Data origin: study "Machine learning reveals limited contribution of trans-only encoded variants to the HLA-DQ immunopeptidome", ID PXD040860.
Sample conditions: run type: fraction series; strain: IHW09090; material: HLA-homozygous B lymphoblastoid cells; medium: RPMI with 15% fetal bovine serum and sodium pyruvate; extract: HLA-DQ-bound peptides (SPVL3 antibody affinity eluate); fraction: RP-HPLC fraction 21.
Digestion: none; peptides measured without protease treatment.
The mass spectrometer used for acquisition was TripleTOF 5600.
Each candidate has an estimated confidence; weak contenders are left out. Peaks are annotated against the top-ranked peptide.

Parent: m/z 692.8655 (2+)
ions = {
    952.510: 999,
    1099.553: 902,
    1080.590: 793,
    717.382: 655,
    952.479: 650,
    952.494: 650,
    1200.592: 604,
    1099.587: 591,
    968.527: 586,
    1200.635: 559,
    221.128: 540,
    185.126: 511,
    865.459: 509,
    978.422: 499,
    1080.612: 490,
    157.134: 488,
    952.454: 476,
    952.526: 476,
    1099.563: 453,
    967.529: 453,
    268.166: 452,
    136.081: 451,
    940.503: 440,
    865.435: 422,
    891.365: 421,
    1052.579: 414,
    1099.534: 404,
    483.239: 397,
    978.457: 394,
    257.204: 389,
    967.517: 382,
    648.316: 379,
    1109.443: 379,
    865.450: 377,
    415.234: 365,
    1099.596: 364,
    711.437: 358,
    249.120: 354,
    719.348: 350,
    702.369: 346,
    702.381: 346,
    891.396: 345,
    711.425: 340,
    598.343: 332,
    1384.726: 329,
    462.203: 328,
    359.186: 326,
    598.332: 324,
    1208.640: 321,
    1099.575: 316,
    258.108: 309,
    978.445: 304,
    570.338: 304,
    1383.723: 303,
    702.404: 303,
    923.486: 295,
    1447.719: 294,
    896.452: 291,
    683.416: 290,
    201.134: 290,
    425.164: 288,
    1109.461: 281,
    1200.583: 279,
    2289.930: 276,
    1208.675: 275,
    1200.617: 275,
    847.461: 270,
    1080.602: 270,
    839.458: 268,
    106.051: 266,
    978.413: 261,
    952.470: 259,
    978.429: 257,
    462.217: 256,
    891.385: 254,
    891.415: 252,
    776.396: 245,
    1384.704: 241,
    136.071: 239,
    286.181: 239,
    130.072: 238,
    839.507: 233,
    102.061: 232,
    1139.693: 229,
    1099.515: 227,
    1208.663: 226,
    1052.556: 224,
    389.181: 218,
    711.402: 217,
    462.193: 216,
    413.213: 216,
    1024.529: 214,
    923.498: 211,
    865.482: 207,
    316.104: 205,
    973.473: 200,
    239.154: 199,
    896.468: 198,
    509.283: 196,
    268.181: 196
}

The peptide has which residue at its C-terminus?
S = serine.

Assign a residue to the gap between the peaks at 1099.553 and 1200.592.
Observed difference: 101.039. Matching residue: threonine (T). Residue mass: 101.048.

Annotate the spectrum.
106.05  y1
157.13  a2
185.13  b2
268.17  b3-18
286.18  b3
415.23  b4-18
702.38  y7
865.45  y8
896.47  b8
952.48  y9
967.52  b9
1080.59  b10
1099.55  y10
1200.59  y11
1208.64  b11
1384.73  prec

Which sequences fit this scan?
ALTFSYGRALQAS
Certainty: 99%
Not ruled out: -

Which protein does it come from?
Fructose-bisphosphate aldolase C (ALDOC, P09972), residues 297 to 309; it is shared, with other genes numbering 1.

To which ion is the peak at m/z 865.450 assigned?
Peak m/z 865.450 -> y8: the last 8 residues (YGRALQAS), charge 1+.

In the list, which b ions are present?
b2, b3, b8, b9, b10 and b11.

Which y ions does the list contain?
y1, y7, y8, y9, y10 and y11.